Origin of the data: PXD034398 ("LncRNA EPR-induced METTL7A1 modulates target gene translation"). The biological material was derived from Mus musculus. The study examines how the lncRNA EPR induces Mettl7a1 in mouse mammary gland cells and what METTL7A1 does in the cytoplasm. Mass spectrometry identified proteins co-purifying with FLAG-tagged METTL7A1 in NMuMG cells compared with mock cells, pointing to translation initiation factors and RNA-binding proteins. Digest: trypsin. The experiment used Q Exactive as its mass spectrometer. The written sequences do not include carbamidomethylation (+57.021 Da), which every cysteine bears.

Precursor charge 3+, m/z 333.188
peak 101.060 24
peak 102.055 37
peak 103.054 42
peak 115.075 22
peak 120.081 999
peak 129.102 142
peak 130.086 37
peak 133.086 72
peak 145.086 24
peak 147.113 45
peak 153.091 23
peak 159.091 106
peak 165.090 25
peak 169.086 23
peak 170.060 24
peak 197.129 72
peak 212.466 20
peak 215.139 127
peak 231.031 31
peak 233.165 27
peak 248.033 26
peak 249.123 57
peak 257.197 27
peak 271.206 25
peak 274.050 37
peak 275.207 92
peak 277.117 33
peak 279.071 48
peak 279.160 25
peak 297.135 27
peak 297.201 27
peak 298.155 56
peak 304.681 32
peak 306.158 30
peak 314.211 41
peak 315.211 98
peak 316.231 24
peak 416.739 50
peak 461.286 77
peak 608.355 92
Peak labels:
y1 +K	147.113
y2 +K	275.207
y3 +W	461.286
y4 +F	608.355
y4++	304.681
b2 +FE	277.117
y1-H2O	129.102
y1-NH3	130.086
y2-H2O	257.197
y6-H2O++	416.739
a2	249.123
immonium E	102.055
immonium F	120.081
immonium W	159.091
Top hit: FELFWKK
Conf.: high, 99%
Modifications: none | Intensity explained: 64% | Bond coverage: 5 of 6 | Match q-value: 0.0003 | Stretches of unproven order: F1-E2